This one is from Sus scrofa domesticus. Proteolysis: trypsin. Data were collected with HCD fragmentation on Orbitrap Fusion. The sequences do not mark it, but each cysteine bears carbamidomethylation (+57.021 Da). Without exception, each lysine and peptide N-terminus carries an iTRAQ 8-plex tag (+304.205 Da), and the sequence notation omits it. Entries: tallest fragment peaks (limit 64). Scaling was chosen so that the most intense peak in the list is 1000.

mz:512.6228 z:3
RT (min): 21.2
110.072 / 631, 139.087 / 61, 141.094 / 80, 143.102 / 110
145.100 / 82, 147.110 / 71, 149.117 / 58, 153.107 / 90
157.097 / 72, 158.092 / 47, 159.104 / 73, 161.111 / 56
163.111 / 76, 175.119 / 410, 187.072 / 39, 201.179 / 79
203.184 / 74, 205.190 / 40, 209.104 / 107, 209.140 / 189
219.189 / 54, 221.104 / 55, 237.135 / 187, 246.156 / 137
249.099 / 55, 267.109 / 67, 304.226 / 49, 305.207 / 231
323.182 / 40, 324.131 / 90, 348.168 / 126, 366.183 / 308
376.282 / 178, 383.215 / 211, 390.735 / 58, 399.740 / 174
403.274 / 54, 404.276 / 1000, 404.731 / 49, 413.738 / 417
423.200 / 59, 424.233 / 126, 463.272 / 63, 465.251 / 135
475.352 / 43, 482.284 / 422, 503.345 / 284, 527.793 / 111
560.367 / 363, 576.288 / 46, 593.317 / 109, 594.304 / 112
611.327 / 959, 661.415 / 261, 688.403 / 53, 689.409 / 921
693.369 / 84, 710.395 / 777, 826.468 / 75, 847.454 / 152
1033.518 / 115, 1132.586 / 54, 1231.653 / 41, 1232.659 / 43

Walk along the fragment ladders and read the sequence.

A precursor at m/z 512.6228 with charge 3+ means a neutral mass of 1534.847 Da.

y ions read from the C-terminal end; the starting point is water plus a proton (19.018):
y1 175.119: +156.101 = R
y2 246.156: +71.037 = A
y3 383.215: +137.059 = H
y4 482.284: +99.069 = V
y5 611.327: +129.043 = E
y6 710.395: +99.068 = V
y7 847.454: +137.059 = H
y? 1033.518: +186.064 = a gap consistent with W, or A + D, or E + G
y? 1132.586: +99.068 = V
From the last y ion to the intact peptide (MH+): 403.27 = V with the terminal +304.21

b ladder, read from the N-terminal end, beginning with a proton (1.007):
b1 404.276: +403.269 = V with the terminal +304.21
b2 503.345: +99.069 = V
b3 560.367: +57.022 = G
b4 689.409: +129.042 = E
b5 826.468: +137.059 = H

The matched sequence, VVGEHVEVHAR, has a theoretical mass of 1534.852 Da.

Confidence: 0.99
Labelled peaks:
- b1, 404.276
- y5, 611.327
- b4, 689.409
- y6, 710.395
- H immonium, 110.072
- y4, 482.284
- b5++, 413.738
- y1, 175.119
- b3, 560.367
- y3-NH3, 366.183
- b2, 503.345
- a4, 661.415
- y3, 383.215
- int HV-CO, 209.140
- int HV, 237.135
- a1, 376.282
- y7, 847.454
- y2, 246.156
- y4-NH3, 465.251
- y7++, 424.233
- y9, 1033.518
- y5-NH3, 594.304
- b7++, 527.793
- y5-H2O, 593.317
- int HA, 209.104
- int GEH, 324.131
- y6-NH3, 693.369
- b5, 826.468
- int VG, 157.097
- int EH, 267.109
- b6++, 463.272
- int VGEH, 423.200
- int EH-H2O, 249.099
- y10, 1132.586
- b5-H2O++, 404.731
- y1-NH3, 158.092
- a2, 475.352
- int GE, 187.072